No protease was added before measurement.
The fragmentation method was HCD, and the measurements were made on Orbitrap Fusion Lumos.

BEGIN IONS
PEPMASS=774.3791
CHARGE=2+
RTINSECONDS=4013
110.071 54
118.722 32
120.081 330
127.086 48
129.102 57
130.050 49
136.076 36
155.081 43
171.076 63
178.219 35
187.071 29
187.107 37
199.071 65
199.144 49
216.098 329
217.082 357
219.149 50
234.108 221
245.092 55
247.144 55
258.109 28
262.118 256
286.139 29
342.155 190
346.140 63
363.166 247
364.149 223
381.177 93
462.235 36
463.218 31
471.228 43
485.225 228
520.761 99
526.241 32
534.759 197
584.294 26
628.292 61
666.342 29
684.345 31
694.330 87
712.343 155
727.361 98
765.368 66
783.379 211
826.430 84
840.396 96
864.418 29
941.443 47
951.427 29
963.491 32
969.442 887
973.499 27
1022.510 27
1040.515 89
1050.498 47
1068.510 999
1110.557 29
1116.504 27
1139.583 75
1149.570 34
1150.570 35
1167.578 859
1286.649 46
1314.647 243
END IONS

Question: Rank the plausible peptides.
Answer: FGHPSSVAGEVVFNT (very high)

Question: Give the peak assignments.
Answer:
b11	1068.510
b10	969.442
b12	1167.578
y2-NH3	217.082
immonium F	120.081
y2-H2O	216.098
internal FN	262.118
y3-H2O	363.166
b13	1314.647
b10^2	485.225
y3-NH3	364.149
y2	234.108
b8	783.379
b11^2	534.759
b3	342.155
b7	712.343
b9	840.396
y3	381.177
a11	1040.515
b7-H2O	694.330
a12	1139.583
internal VF	247.144
immonium H	110.071
internal VF-CO	219.149
internal VV	199.144
a10	941.443
b11-H2O	1050.498
a13	1286.649
internal SV	187.107
y4-H2O	462.235
b12-H2O+i	1150.570
b12-H2O	1149.570
b5	526.241
y4-NH3	463.218
a7	684.345
internal GEV	286.139
internal GE	187.071
b10-H2O	951.427
internal AGE	258.109
y10	1022.510
b12^2	584.294

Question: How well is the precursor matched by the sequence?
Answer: The calculated m/z comes out at 774.3781, for an error of +1.3 ppm.

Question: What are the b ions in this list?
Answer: b3, b5, b7, b8, b9, b10, b11, b12 and b13.

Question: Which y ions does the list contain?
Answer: y2, y3 and y10.

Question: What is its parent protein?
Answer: Carbamoyl-phosphate synthase [ammonia], mitochondrial (CPS1, P31327), residues 61 to 75.